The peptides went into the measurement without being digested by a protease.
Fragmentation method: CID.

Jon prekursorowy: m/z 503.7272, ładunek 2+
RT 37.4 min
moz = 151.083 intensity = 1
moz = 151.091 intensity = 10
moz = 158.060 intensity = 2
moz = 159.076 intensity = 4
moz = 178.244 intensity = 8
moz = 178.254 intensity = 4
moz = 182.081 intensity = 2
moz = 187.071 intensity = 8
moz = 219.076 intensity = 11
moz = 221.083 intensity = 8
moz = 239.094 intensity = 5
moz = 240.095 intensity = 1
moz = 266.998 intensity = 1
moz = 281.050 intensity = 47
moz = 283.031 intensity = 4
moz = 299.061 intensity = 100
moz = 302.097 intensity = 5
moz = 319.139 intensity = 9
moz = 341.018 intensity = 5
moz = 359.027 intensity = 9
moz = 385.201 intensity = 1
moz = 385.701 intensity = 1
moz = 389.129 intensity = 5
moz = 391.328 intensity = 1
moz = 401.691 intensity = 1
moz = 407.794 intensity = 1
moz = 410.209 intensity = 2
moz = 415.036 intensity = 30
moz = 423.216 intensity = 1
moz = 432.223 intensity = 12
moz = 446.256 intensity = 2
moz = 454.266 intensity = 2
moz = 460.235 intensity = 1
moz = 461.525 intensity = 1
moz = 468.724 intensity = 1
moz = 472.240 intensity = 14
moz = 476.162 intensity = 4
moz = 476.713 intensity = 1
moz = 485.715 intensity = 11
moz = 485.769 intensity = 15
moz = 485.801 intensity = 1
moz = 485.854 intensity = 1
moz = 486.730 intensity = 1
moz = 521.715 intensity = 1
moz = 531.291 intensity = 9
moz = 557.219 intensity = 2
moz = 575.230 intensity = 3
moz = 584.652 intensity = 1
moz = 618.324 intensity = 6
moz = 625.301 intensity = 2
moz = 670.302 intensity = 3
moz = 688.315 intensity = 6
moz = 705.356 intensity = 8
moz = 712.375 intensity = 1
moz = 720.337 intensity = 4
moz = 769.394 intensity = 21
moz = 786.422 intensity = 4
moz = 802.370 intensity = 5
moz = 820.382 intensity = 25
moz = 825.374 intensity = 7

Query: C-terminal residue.
Tyrosine, symbol Y.

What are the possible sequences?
{"GEDSSVIHY": 0.99}

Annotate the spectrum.
820.382 (y7), 432.223 (y3), 319.139 (y2), 531.291 (y4), 187.071 (b2), 705.356 (y6), 825.374 (b8), 618.324 (y5), 688.315 (b7), 802.370 (y7-H2O), 302.097 (b3), 389.129 (b4), 159.076 (a2), 476.162 (b5), 575.230 (b6), 670.302 (b7-H2O), 557.219 (b6-H2O), 182.081 (y1), 401.691 (y7-H2O++)

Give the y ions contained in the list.
y1, y2, y3, y4, y5, y6 and y7.

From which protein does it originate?
Chromodomain-helicase-DNA-binding protein 4 (CHD4, Q14839), residues 1241 to 1249.